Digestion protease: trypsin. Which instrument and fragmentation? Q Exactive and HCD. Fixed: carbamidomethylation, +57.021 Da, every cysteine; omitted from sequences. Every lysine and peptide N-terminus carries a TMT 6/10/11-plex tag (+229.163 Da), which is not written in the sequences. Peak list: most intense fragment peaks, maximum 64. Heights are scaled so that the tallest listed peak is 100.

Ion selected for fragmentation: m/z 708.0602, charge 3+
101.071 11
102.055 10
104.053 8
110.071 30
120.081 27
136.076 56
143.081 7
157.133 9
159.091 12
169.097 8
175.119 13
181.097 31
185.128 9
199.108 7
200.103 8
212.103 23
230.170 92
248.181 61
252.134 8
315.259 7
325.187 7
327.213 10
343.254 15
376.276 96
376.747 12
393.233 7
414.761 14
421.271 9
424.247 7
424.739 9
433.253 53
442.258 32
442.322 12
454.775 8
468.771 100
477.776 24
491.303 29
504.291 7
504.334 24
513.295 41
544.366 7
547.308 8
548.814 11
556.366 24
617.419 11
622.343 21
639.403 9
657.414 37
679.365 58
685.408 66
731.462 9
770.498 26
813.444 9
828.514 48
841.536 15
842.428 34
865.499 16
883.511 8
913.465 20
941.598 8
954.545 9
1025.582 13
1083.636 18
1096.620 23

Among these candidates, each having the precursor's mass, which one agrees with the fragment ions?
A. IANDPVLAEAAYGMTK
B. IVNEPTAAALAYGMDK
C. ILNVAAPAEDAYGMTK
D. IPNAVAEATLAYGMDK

B = IVNEPTAAALAYGMDK. The number of matched b and y ions is 2 for A, 14 for B, 2 for C and 8 for D.

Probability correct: 0.99
Assigned peaks:
y1: 376.276
y2: 491.303
y3: 622.343
y4: 679.365
y5: 842.428
y6: 913.465
b1: 343.254
b2: 442.322
b3: 556.366
b4: 685.408
b6: 883.511
b7: 954.545
b8: 1025.582
b9: 1096.620
b6-H2O: 865.499
a1: 315.259
a4: 657.414
immonium E: 102.055
immonium M: 104.053
immonium Y: 136.076
whole tag: 230.170